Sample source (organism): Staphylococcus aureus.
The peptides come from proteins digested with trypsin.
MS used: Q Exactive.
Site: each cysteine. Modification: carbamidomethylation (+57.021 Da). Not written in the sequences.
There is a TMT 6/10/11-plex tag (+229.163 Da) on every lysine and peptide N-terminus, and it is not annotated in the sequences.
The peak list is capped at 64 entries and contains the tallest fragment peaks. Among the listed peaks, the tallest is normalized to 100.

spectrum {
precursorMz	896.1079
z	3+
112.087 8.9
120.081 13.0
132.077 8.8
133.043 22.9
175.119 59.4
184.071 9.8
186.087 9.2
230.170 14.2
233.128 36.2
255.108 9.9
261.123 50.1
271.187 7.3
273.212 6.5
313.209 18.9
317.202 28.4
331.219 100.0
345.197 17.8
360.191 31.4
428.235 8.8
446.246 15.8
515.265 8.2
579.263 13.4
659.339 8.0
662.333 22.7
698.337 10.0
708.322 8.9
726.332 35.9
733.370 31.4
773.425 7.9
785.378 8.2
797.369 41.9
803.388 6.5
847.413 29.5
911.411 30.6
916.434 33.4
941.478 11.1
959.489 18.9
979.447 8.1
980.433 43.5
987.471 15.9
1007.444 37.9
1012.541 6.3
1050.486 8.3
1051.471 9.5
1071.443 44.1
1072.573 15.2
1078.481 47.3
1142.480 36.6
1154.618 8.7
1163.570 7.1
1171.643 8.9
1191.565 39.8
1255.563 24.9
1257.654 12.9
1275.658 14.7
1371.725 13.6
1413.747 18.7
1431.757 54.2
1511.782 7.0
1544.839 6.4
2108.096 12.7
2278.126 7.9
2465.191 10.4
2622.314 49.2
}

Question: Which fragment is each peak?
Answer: 175.119 is y1, 331.219 is y2, 446.246 is y3, 773.425 is y6, 959.489 is y8, 1072.573 is y9, 1171.643 is y10, 1431.757 is y12, 1544.839 is y13, 345.197 is b1, 579.263 is b3, 726.332 is b4, 797.369 is b5, 911.411 is b6, 1071.443 is b7, 1142.480 is b8, 1255.563 is b9, 313.209 is y2-18, 428.235 is y3-18, 941.478 is y8-18, 1154.618 is y10-17, 659.339 is y11-17^2, 1413.747 is y12-18, 2278.126 is y20-64, 515.265 is b3-64, 662.333 is b4-64, 708.322 is b4-18, 733.370 is b5-64, 847.413 is b6-64, 1007.444 is b7-64, 1078.481 is b8-64, 1191.565 is b9-64, 317.202 is a1, 698.337 is a4, 186.087 is internal AN, 233.128 is internal PY-28, 261.123 is internal PY, 360.191 is internal PYV, 112.087 is immonium R-17, 120.081 is immonium F, 133.043 is immonium C(cam), 230.170 is intact tag

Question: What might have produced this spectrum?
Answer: DM(+15.99)SFANCALPYVIGEVVEDRR - 0.99

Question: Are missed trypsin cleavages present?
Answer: 1, after R20.